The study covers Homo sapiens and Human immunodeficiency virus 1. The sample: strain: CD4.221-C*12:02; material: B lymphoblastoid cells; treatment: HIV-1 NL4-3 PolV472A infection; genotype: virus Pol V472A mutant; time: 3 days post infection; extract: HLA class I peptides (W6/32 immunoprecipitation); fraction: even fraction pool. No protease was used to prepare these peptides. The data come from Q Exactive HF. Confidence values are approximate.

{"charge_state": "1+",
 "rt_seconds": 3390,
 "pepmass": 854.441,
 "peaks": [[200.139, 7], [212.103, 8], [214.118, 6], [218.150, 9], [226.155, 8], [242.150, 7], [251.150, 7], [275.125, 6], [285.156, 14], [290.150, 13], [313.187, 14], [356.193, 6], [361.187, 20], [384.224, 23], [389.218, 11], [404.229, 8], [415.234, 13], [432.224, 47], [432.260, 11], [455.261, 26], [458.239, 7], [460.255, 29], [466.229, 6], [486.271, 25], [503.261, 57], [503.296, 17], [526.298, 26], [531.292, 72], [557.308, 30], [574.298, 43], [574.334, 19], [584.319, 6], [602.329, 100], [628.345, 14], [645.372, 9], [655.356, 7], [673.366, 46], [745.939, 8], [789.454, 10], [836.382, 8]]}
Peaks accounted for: y5 (466.229), b3 (290.150), b4 (389.218), b5 (460.255), b6 (531.292), b7 (602.329), b8 (673.366), b7-H2O (584.319), b8-H2O (655.356), a5 (432.260), a6 (503.296), a7 (574.334), a8 (645.372), int(AAA) (214.118), int(AAV) (242.150), int(AAAA) (285.156), int(AAVA) (313.187)
Sequence: FAAVAAAAY - 0.99
Explained intensity: 48% | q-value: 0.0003 | From protein: mRNA decay activator protein ZFP36L2 (ZFP36L2, P47974) | Organism: Homo sapiens | Precursor neutral mass: 853.434 Da | Order not shown by the fragments: F1-A3